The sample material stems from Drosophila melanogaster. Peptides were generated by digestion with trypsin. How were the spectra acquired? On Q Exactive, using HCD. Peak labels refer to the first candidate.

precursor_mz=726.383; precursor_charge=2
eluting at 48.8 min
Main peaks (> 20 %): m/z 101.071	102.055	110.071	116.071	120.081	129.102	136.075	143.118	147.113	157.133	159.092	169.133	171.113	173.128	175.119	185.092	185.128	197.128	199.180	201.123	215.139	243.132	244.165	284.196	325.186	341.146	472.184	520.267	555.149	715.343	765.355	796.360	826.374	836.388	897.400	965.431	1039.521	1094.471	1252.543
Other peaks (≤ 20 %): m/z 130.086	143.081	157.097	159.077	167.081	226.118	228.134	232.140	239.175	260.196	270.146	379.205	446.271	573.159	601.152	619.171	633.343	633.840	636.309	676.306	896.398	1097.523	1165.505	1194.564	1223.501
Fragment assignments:
* 147.113 = y1
* 244.165 = y2
* 715.343 = y6
* 1039.521 = y9
* 520.267 = y9^2
* 171.113 = b2
* 284.196 = b3
* 129.102 = y1-H2O
* 130.086 = y1-NH3
* 826.374 = y7-NH3
* 143.118 = a2
* 325.186 = int PVQ
* 341.146 = int PQD
* 472.184 = int PQDM
* 101.071 = immonium Q
* 102.055 = immonium E
Match: VAIEPVQPQDMPK (99%)
PTMs: none
Theoretical neutral mass: 1450.7490 Da
Explained intensity: 34%
Cleavages seen: 6 of 12
Precursor neutral mass: 1450.751 Da
Residues the ladder does not order: V1-A2, P5-Q7, P8-M11